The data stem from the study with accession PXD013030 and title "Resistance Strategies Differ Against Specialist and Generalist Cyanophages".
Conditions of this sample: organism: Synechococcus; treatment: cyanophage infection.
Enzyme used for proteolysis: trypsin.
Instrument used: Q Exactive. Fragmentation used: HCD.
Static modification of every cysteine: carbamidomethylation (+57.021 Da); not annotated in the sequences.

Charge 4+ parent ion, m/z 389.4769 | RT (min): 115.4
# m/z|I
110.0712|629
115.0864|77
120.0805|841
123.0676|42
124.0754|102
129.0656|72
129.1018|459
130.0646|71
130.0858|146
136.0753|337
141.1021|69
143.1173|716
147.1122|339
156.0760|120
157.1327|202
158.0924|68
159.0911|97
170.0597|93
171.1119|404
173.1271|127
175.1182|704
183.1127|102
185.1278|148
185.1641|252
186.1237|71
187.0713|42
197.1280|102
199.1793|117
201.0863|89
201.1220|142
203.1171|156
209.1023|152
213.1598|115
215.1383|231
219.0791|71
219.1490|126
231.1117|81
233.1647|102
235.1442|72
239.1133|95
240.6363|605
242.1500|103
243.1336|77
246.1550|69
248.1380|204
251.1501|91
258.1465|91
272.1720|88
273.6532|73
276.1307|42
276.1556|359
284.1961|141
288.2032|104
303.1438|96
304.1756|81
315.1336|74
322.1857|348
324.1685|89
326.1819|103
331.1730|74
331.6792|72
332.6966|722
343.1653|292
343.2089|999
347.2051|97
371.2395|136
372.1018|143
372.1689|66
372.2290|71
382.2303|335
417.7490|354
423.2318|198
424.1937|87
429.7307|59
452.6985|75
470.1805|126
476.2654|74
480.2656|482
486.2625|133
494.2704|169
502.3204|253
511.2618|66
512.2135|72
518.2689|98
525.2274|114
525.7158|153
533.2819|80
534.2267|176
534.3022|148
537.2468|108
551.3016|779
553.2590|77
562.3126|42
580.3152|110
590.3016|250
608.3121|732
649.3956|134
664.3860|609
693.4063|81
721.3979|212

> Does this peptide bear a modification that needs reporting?
No, none.

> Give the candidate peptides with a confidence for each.
AIHTAGGLAVLAHPAR 99%

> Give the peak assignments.
110.0712: imm(H) | 129.0656: AG internal | 143.1173: GL-CO internal | 157.1327: a(2) | 158.0924: y(1)-NH3 | 171.1119: GL internal | 175.1182: y(1) | 185.1278: b(2) | 185.1641: VL-CO internal | 203.1171: b(4)-H2O²⁺ | 209.1023: AH internal | 213.1598: VL internal | 239.1133: HT internal | 240.6363: y(4)²⁺ | 242.1500: GLA internal | 246.1550: y(2) | 251.1501: IH internal | 284.1961: LAV internal | 304.1756: b(3)-H2O | 322.1857: b(3) | 326.1819: y(3)-NH3 | 332.6966: y(6)²⁺ | 343.2089: y(3) | 382.2303: y(7)²⁺ | 417.7490: y(8)²⁺ | 423.2318: b(4) | 480.2656: y(4) | 494.2704: b(5) | 533.2819: b(6)-H2O | 580.3152: a(7) | 590.3016: b(7)-H2O | 608.3121: b(7) | 664.3860: y(6) | 693.4063: a(8) | 721.3979: b(8)

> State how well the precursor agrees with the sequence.
Theory gives m/z 389.4770; the error is then -0.4 ppm.

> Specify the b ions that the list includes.
b2, b3, b4, b5, b7 and b8.

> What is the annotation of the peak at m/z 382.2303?
The ion observed at m/z 382.2303 is y(7)²⁺. It represents the last 7 residues (VLAHPAR), charge 2+.